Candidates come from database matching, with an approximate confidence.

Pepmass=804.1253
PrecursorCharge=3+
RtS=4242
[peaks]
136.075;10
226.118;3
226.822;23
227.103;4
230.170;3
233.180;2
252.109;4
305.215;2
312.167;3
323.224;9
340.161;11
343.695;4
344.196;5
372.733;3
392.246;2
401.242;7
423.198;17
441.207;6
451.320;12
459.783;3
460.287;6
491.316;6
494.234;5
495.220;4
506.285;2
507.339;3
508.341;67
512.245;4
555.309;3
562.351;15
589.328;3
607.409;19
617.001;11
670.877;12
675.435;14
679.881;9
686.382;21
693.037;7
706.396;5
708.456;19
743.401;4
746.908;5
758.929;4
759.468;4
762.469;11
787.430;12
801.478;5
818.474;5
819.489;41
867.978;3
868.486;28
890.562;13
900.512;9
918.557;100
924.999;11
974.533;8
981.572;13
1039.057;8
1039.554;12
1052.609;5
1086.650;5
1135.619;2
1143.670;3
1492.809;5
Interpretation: [+304.2071]-SVALSGVPAGNTALC[+57.0215]TVGK[+304.2071] (secure, 99%)
Formula: C92[13C]14H182N24[15N]4O32S; Share of listed intensity explained: 60%; Cleavages seen: 16 of 18; Neutral mass: 2409.354 Da; Residues whose order the peaks leave open: P8-A9, N11-T12
Fragment ions: y1 451.320; y2 508.341; y3 607.409; y4 708.456; y5 868.486; y6 981.572; y7 1052.609; y12 1492.809; y12²⁺ 746.908; b1 392.246; b2 491.316; b3 562.351; b4 675.435; b5 762.469; b6 819.489; b7 918.557; b9 1086.650; b10 1143.670; b6-H2O 801.478; a7 890.562; int PAG 226.118; int PAGN 340.161; int PAGNT 441.207; int PAGNTA 512.245; tag ion 305.215

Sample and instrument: The enzyme used for digestion was trypsin. Analysis was carried out on Orbitrap Fusion Lumos.